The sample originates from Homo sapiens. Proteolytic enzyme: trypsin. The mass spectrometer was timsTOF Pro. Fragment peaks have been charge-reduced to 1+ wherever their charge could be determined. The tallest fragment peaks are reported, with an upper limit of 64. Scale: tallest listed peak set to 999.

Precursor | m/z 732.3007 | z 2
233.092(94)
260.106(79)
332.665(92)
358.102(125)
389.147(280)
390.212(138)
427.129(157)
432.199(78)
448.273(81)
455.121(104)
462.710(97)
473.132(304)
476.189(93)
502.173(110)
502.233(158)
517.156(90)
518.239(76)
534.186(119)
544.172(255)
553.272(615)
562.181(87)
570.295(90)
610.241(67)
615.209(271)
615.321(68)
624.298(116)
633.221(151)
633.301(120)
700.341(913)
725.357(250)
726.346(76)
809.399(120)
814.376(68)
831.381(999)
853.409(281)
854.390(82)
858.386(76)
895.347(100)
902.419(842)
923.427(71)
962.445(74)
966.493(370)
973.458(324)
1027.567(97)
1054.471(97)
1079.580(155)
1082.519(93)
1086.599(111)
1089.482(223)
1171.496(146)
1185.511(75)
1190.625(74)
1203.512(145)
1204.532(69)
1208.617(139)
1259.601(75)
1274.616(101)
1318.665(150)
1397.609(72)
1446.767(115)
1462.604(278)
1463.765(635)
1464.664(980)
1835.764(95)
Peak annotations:
390.212: y3 +TNR
553.272: y4 +Y
700.341: y5 +F
831.381: y6 +M
902.419: y7 +A
973.458: y8 +A
1203.512: y10 +N(deam)D
562.181: b5
633.221: b6 +A
473.132: b4-H2O
544.172: b5-H2O
615.209: b6-H2O
534.186: a5
389.147: int(DAAM)
Best hit: EMN(deam)DAAMFYTNR
P(correct): 95%
Competing matches: n/a
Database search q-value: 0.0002; Protein: Adenylyl cyclase-associated protein 1 (CAP1, Q01518); Observed mass: 1462.587 Da